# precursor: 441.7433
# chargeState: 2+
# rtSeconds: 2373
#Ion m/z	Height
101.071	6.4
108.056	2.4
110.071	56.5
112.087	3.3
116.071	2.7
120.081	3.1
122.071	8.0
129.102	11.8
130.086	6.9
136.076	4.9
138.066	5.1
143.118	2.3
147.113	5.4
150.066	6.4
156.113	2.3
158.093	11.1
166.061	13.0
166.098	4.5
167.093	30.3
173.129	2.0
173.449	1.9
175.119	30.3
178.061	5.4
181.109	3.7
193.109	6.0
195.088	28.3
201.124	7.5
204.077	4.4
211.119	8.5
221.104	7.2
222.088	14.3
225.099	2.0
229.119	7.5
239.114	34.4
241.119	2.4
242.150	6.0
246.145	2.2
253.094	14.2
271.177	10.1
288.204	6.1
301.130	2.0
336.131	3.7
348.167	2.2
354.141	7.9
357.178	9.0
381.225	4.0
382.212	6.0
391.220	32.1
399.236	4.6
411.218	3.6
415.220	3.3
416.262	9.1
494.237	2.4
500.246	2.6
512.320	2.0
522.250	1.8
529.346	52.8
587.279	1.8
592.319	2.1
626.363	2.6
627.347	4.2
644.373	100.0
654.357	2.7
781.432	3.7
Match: THDLQLR (50%); or THDIQLR (50%)
Fragment matches, taking the likeliest candidate:
  101.071 Imm-Q
  110.071 Imm-H
  112.087 Imm-R-NH3
  158.093 y1-NH3
  175.119 y1
  201.124 internal DL-CO
  211.119 a2
  221.104 b2-H2O
  225.099 internal HD-CO
  229.119 internal DL
  239.114 b2
  242.150 internal LQ
  253.094 internal HD
  271.177 y2-NH3
  288.204 y2
  336.131 b3-H2O
  354.141 b3
  357.178 internal DLQ
  382.212 y6-H2O²⁺
  391.220 y6²⁺
  399.236 y3-NH3
  416.262 y3
  494.237 internal HDLQ
  512.320 y4-NH3
  529.346 y4
  626.363 y5-H2O
  627.347 y5-NH3
  644.373 y5
  781.432 y6

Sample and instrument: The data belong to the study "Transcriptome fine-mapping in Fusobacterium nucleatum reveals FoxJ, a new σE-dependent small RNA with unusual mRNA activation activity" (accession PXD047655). The analysed material came from Fusobacterium nucleatum subsp. nucleatum ATCC 23726. The sample: strain: ATCC 23726; material: cells; genome: NZ_CP028109.1. Digest: trypsin. Recorded with HCD fragmentation (instrument: Orbitrap Fusion).